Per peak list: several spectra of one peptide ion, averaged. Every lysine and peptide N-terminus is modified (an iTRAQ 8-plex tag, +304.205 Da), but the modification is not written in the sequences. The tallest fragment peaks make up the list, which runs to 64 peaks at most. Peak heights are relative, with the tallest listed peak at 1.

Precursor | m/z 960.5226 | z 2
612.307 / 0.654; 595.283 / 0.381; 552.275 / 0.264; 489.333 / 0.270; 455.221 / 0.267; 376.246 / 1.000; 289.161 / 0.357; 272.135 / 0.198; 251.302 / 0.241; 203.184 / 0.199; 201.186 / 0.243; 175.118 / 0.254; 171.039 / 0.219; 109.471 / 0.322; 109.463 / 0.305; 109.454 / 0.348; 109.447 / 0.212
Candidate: AILSEFTEIPPENR (90%)
Formula: C79[13C]7H138N21[15N]O27
Calculated monoisotopic mass: 1919.0307 Da
Cleavages seen: 5 of 13
Stretches of unproven order: L3-I9, P10-E12
Annotated peaks: {"y1": 175.118, "y2-17": 272.135, "y2": 289.161, "b1": 376.246, "b2": 489.333, "y5-17": 595.283, "y5": 612.307}

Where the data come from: Organism: Arabidopsis thaliana. The spectra were recorded with HCD fragmentation.